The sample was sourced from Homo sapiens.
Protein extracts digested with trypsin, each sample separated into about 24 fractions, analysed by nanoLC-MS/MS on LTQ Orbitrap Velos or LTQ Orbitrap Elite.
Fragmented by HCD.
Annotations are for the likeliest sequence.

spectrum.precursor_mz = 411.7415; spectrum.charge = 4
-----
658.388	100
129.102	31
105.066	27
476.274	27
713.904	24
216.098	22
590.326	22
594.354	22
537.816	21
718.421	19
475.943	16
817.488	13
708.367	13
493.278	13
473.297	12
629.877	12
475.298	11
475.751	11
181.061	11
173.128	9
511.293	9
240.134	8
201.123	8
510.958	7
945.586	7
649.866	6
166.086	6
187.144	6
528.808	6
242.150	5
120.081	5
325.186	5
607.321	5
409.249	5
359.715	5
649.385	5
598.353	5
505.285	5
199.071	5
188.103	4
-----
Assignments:
475.298 → y4
590.326 → y5
718.421 → y6
359.715 → y6 2+
817.488 → y7
409.249 → y7 2+
945.586 → y8
473.297 → y8 2+
537.816 → y9 2+
594.354 → y10 2+
629.877 → y11 2+
658.388 → y12 2+
510.958 → y14 3+
201.123 → b2
129.102 → y1-H2O
528.808 → y9-H2O 2+
649.385 → y12-H2O 2+
713.904 → y13-NH3 2+
173.128 → a2
188.103 → int. SQ-CO
216.098 → int. SQ
242.150 → int. GAI
511.293 → y14 3+ 13C
Top candidate: ISQGAIEKVKDATRK 99%
Mods: none | Molecular formula: C70H126N22O23 | Precursor error: +0.2 ppm | Bonds covered: 11 of 14 | Protein: Carbamoyl-phosphate synthase [ammonia], mitochondrial (CPS1, P31327) | Residues whose order the peaks leave open: A12-K15